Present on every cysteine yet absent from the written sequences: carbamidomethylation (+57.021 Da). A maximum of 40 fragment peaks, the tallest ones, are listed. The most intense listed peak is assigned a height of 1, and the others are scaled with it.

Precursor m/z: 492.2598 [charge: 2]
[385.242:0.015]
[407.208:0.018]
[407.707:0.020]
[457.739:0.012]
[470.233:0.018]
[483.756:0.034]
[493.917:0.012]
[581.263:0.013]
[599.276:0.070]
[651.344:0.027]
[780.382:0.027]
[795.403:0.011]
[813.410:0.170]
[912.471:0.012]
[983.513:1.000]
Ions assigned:
precursor 983.51
y6 813.41
y5 599.28
b6 780.38
b5 651.34
y4 470.23
y6²⁺ 407.21
b3 385.24
y5-H2O 581.26
y7 912.47
y6-H2O 795.40
Possible peptides: {"AVK(+86.04)EHEGK": "90%"}
Calculated mass: 982.5084 Da | Precursor error: -3.4 ppm | Explained intensity: 95% | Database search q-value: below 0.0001 | Protein match: Thioredoxin domain-containing protein 17 (Txndc17, Q9CQM5) | Position in protein: 18-25 | Observed mass: 982.505 Da

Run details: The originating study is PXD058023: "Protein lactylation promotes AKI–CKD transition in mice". Organism(s): Mus musculus. Sample details: material: kidney. The proteins underwent trypsin digestion. For these measurements the instrument was timsTOF Pro. Multiply charged fragments may be listed at their singly charged m/z, since the data were charge-deconvoluted.